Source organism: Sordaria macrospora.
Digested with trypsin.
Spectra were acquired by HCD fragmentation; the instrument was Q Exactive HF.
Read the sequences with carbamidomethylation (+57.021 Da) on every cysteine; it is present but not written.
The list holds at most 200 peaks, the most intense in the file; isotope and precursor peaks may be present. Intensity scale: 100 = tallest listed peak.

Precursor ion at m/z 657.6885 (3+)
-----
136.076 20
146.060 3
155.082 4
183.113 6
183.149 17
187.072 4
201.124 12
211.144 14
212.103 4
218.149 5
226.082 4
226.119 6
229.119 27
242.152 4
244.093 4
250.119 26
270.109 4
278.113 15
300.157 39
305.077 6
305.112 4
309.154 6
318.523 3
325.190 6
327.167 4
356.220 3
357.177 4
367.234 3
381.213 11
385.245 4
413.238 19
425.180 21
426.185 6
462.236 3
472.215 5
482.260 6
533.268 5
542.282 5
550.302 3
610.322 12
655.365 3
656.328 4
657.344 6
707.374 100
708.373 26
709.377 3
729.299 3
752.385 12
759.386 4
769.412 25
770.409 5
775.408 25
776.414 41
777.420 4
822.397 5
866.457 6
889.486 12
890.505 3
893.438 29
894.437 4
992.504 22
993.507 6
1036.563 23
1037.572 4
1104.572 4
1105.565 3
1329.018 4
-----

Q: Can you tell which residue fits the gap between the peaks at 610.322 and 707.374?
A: Gap: 97.052 | Match: proline (P) | Residue mass: 97.053

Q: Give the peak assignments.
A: 218.149 = y2 +AK, 381.213 = y3 +Y, 482.260 = y4 +T, 610.322 = y6 +GA, 707.374 = y7 +P, 822.397 = y8 +D, 893.438 = y9 +A, 992.504 = y10 +V, 229.119 = b2 +ID, 300.157 = b3 +A, 413.238 = b4 +L, 655.365 = b6 +LE, 769.412 = b7 +N, 866.457 = b8 +P, 752.385 = b7-NH3, 201.124 = a2, 385.245 = a4, 155.082 = int PG, 183.149 = int PL-CO, 187.072 = int DA, 211.144 = int PL, 212.103 = int NP, 226.082 = int EN-H2O, 226.119 = int PGA, 244.093 = int EN, 270.109 = int DPG, 325.190 = int NPL, 327.167 = int PGAT, 356.220 = int LLE, 357.177 = int LEN, 136.076 = Y immonium, 708.373 = y7 iso1, 709.377 = y7 iso2, 770.409 = b7 iso1, 894.437 = y9 iso1, 993.507 = y10 iso1

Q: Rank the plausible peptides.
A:
#1 IDALLENPLVADPGATYAK: 99%

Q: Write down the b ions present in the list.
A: b2, b3, b4, b6, b7 and b8.

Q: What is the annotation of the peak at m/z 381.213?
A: That's y3 at m/z 381.213, in other words the last 3 residues (YAK), charge 1+.